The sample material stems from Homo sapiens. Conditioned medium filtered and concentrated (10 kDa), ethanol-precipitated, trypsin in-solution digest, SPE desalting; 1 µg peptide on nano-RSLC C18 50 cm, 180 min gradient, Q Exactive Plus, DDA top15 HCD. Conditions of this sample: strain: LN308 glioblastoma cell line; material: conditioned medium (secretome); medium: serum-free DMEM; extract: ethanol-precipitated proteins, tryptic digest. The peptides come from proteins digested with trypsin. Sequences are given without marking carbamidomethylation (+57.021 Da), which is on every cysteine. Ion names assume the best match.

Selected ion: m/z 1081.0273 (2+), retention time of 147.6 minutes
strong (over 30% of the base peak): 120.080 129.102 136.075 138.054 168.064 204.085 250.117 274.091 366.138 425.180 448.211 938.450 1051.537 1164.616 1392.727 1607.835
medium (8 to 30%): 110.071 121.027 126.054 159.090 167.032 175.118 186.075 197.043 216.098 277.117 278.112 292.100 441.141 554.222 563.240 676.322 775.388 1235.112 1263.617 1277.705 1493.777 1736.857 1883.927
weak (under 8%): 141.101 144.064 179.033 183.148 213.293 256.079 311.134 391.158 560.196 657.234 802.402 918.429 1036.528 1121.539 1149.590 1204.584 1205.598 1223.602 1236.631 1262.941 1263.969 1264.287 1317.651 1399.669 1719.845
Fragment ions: y1+ +R 175.118, y4+ +SAD 448.211, y5+ +D 563.240, y6+ +I 676.322, y7+ +V 775.388, y8+ +Y 938.450, y9+ +I 1051.537, y10+ +L 1164.616, y11+ +I 1277.705, y12+ +D 1392.727, y13+ +T 1493.777, y14+ +N 1607.835, y15+ +E 1736.857, y16+ +F 1883.927, b2+ +NY 278.112, b3+ +F 425.180, b4+ +E 554.222, b10+ 1223.602, y15-NH3+ 1719.845, a2+ 250.117, NT internal 216.098, FE internal 277.117, FEN internal 391.158, Imm-F 120.080, Imm-Y 136.075
Possible peptides: {"NYFENTDILIYVIDSADR": "very strong, 99%"}
Formula: C97H145N23O33 | Monoisotopic mass: 2160.0375 Da | Mass error: +1.2 ppm | Matched intensity: 50% | From protein: ADP-ribosylation factor-like protein 3 (ARL3, P36405) | Position in protein: 80-97 | Species: Homo sapiens | Neutral mass: 2160.040 Da | Order not shown by the fragments: N1-Y2, S15-D17